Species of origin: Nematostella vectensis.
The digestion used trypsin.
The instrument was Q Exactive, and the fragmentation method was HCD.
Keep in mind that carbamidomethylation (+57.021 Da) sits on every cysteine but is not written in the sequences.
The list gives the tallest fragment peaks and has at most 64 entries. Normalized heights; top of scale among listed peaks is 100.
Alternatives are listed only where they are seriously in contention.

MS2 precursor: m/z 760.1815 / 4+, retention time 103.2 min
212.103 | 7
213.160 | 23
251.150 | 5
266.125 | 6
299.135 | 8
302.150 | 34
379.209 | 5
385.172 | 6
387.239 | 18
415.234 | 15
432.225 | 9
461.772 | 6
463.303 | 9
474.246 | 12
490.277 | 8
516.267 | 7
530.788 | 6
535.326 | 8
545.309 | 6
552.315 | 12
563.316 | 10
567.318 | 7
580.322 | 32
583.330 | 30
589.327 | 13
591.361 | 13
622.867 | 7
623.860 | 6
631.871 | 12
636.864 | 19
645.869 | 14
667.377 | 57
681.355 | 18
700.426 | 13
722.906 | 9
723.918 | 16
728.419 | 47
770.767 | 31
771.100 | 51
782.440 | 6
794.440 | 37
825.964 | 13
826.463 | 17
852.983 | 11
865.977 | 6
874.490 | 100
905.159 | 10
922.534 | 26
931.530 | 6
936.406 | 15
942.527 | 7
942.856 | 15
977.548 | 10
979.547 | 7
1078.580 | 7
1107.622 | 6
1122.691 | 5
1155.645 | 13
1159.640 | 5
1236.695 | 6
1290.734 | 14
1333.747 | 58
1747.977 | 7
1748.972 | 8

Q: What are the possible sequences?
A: VILHQHPPGPTIPGFLPNSLKLETYLR
Probability correct: 99%
Other candidates: nothing close

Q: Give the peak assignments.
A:
m/z 874.490: y(15)++
m/z 1333.747: y(11)
m/z 667.377: y(11)++
m/z 771.100: y(21)+++ isotope
m/z 728.419: b(6)
m/z 794.440: y(6)
m/z 302.150: PGF internal
m/z 580.322: b(11)-H2O++
m/z 770.767: y(21)+++
m/z 583.330: y(15)+++
m/z 922.534: b(8)
m/z 213.160: b(2)
m/z 636.864: b(12)-H2O++
m/z 681.355: y(5)
m/z 826.463: y(14)++ isotope
m/z 723.918: y(12)++
m/z 415.234: IPGF internal
m/z 942.856: y(25)+++ isotope
m/z 645.869: b(12)++
m/z 1290.734: b(12)
m/z 700.426: a(6)
m/z 825.964: y(14)++
m/z 589.327: b(11)++
m/z 591.361: b(5)
m/z 1155.645: y(21)++
m/z 552.315: y(4)
m/z 852.983: b(16)++
m/z 563.316: PPGPTI internal
m/z 722.906: b(14)++
m/z 463.303: b(4)
m/z 1748.972: y(15) isotope
m/z 299.135: PNS internal
m/z 490.277: b(9)++
m/z 942.527: y(25)+++
m/z 212.103: PN internal
m/z 1747.977: y(15)
m/z 979.547: b(9)
m/z 516.267: LHQH internal
m/z 266.125: HQ internal
m/z 865.977: y(15)-NH3++
m/z 1236.695: y(10)
m/z 379.209: LHQ internal
m/z 1159.640: b(11)-H2O
m/z 251.150: LH internal